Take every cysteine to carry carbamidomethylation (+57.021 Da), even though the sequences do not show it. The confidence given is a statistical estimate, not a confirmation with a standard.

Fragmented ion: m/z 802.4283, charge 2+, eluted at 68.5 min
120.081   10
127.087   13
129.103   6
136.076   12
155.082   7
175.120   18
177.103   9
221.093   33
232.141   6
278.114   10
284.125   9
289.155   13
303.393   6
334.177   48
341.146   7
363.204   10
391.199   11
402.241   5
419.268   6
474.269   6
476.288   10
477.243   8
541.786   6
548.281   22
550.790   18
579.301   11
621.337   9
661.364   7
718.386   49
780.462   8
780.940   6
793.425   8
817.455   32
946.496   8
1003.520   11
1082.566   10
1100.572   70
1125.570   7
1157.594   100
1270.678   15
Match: YGLLGPGEVGIATSNR
Estimated confidence: 0.99
Mods: none; Precursor error: +3.4 ppm; Explained intensity: 79%; Bond coverage: 12 of 15; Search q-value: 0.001; Specificity: one end was not made by the enzyme; Order not shown by the fragments: Y1-G2, T13-N15
Peak labels:
- y1, 175.120
- y4, 477.243
- y5, 548.281
- y6, 661.364
- y7, 718.386
- y8, 817.455
- y9, 946.496
- y10, 1003.520
- y11, 1100.572
- y11++, 550.790
- y12, 1157.594
- y12++, 579.301
- y13, 1270.678
- b2, 221.093
- b3, 334.177
- y11-H2O, 1082.566
- y11-H2O++, 541.786
- p-H2O++, 793.425
- GP-CO internal, 127.087
- GP internal, 155.082
- PGE internal, 284.125
- GPGE internal, 341.146
- immonium Y, 136.076

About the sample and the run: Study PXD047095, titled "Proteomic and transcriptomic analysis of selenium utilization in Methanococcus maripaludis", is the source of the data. The sample was prepared from Methanococcus maripaludis. The sample: strain: JJ (DSM 2067); genome: CP026606; material: cells; medium: McSe medium. Cleavage enzyme: trypsin. Instrument and fragmentation method: Q Exactive, HCD.